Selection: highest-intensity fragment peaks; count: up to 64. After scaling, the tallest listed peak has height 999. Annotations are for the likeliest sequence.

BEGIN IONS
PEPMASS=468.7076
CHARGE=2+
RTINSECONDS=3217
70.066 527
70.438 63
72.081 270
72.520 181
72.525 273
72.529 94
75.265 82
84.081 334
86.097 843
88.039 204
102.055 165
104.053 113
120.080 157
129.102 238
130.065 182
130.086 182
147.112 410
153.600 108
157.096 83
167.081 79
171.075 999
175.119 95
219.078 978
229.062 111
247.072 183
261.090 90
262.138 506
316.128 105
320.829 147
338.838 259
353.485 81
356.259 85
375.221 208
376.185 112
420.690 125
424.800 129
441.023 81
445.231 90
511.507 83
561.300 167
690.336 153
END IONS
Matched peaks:
immonium K-NH3 84.081
immonium L/I 86.097
a1+ 88.039
immonium E 102.055
immonium M 104.053
y1-H2O+ 129.102
y1-NH3+ 130.086
y1+ 147.112
a2+ 219.078
b2-H2O+ 229.062
b2+ 247.072
internal-ME 261.090
y2+ 262.138
internal-EW 316.128
y3+ 375.221
y4+ 561.300
y5+ 690.336
Peptide: DMEWLDK
Posterior probability: 99%
Elemental formula: C41H61N9O14S | Calculated mass: 935.4059 Da | Matched intensity: 53% | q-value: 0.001 | Protein match: Gamma-butyrobetaine hydroxylase-like N-terminal domain-containing protein (NITMOv2_3423, A0A0K2GFS4) | Residues: 10-16 | Protein's organism: Nitrospira moscoviensis | Neutral mass: 935.401 Da | Stretches of unproven order: D1-M2

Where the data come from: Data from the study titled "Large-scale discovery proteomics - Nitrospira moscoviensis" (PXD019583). The sample material stems from Nitrospira moscoviensis. Sample conditions: run type: fraction series; strain: M-1; genome: NZ_CP011801.1; material: cells; medium: NOB mineral salts medium with nitrite; setting: membrane bioreactor, steady state; extract: soluble protein fraction, high pH reversed-phase fractionated; fraction: high pH fraction 2. For digestion, trypsin was used. The instrument used was Q Exactive.